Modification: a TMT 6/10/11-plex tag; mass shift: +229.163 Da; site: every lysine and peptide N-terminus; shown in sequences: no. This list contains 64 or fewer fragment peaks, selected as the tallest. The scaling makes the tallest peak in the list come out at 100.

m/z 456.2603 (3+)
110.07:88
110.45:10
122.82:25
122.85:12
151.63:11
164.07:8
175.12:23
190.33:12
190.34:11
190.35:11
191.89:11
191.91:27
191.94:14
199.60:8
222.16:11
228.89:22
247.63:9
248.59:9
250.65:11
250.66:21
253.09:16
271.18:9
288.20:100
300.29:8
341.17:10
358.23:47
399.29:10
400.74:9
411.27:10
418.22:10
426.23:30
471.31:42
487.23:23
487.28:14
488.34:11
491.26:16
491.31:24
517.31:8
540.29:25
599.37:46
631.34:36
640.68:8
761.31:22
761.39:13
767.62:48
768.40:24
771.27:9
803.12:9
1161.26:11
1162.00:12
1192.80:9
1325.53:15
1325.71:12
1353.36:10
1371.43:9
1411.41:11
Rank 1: QIQHDLDLR (0.99)
Monoisotopic mass: 1365.7568 Da
Bond coverage: 7 of 8
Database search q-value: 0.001
Order taken from the database: L6-D7
Explained peaks:
- 110.07: Imm-H
- 175.12: y1
- 253.09: internal HD
- 271.18: y2-NH3
- 288.20: y2
- 358.23: b1
- 426.23: b5(2+)
- 471.31: b2
- 540.29: b7(2+)
- 599.37: b3
- 631.34: y5
- 768.40: y6

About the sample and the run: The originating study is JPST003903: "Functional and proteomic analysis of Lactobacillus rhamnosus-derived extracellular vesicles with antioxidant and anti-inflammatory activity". Derived from Lacticaseibacillus rhamnosus. The sample: strain: BS-Pro-8 (KCTC 15876BP); material: bacterial vesicles (extracellular vesicles and cell-derived vesicles, pooled); method: TMT 6-plex, nano-LC C18, Orbitrap Exploris 480; tmt channels: extracellular vesicles and cell-derived vesicles. The digesting enzyme was trypsin. Method used for fragmentation: HCD.